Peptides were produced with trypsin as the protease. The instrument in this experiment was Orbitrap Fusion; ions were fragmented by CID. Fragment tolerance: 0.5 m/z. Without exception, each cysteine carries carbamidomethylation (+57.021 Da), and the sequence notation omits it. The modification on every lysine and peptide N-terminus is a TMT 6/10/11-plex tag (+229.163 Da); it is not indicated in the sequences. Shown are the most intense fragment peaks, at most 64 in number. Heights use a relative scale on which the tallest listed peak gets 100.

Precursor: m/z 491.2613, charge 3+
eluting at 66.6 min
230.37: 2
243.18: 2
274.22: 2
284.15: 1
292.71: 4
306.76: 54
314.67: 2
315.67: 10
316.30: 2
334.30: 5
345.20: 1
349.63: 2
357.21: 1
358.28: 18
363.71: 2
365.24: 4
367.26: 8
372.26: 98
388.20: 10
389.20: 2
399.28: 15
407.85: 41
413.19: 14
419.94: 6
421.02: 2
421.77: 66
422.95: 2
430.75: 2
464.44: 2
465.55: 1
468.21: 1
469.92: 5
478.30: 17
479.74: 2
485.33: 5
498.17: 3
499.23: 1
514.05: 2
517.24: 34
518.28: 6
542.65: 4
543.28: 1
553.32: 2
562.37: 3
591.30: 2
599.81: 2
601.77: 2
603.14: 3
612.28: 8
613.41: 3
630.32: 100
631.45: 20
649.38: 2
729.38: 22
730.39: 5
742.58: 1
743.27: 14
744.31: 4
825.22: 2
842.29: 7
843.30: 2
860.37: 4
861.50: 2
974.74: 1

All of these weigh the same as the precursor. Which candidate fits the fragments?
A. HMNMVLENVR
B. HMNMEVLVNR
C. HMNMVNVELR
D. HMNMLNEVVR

Answer: A, HMNMVLENVR. The counts of b and y ions that match are 23 for A, 15 for B, 18 for C and 16 for D.

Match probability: 99%
Identified fragments: b3^2 (306.76), y5^2 (315.67), y6^2 (365.24), b1 (367.26), b4^2 (372.26), y3 (388.20), y3 M+1 (389.20), b5-NH3^2 or b5-H2O^2 (413.19), b5^2 (421.77), b6^2 (478.30), b2 (498.17), b2 M+1 (499.23), y4 (517.24), y4 M+1 (518.28), b7^2 (542.65), y9^2 (553.32), b3 (612.28), b3 M+1 (613.41), y5 (630.32), y5 M+1 (631.45), y6 (729.38), y6 M+1 (730.39), b4 (743.27), b4 M+1 (744.31), y7 (860.37), y7 M+1 (861.50)